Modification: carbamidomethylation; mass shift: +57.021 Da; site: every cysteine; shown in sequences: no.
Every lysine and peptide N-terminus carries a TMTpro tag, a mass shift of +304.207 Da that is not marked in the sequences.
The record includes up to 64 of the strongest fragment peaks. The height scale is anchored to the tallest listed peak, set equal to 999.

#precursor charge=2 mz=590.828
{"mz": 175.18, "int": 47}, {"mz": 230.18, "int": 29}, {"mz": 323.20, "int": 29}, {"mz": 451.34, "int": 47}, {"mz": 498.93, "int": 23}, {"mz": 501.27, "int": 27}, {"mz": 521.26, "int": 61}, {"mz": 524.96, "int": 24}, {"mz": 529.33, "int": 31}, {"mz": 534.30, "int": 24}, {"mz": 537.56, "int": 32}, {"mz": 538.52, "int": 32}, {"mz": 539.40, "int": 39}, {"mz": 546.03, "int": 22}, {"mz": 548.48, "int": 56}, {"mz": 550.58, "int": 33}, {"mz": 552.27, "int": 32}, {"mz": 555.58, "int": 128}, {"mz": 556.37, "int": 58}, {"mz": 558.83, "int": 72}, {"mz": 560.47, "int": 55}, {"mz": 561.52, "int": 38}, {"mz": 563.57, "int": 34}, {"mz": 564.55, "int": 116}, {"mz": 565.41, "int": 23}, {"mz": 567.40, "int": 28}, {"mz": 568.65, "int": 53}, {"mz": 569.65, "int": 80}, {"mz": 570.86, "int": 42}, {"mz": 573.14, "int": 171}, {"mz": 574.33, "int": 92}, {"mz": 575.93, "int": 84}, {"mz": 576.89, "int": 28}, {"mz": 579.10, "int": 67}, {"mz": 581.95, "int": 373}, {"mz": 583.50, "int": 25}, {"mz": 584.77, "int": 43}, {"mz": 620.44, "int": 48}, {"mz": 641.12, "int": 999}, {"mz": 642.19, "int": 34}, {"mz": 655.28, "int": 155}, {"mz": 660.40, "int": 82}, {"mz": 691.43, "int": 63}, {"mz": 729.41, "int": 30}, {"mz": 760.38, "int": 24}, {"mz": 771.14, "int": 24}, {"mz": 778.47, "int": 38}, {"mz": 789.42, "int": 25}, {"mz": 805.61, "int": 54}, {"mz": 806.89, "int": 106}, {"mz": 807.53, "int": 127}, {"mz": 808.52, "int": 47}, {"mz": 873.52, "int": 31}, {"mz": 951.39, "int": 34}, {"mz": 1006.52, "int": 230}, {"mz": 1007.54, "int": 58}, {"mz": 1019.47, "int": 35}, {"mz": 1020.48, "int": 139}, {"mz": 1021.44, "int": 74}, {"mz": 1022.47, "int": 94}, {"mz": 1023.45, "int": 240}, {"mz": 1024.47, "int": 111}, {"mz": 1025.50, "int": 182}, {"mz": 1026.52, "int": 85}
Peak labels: y1 (175.18), b2 (521.26), precursor-H2O^2 (581.95), b3 (620.44), y6 (660.40), b4 (691.43), b5-H2O (760.38), b5 (778.47), y7 (789.42), b6-H2O (873.52), b7 (1006.52), b7 13C (1007.54)
Candidate sequences: {"SEVASIDR": "99%"}
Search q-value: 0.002 | Protein's organism: Homo sapiens | Measured neutral mass: 1179.641 Da

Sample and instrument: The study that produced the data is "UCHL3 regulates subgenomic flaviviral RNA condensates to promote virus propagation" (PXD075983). The biological material was derived from Homo sapiens. Sample conditions: strain: HEK293; material: streptavidin pulldown of cell lysate; extract: biotinylated proteins (BASU proximity labelling, streptavidin enrichment); mixed conditions: ZIKV sfRNA-BoxB or control RNA motif, Zika virus or mock infection. The digest was prepared with trypsin. Instrument: Q Exactive HF, CID. Fragment masses are of low resolution, good to about 0.5 m/z.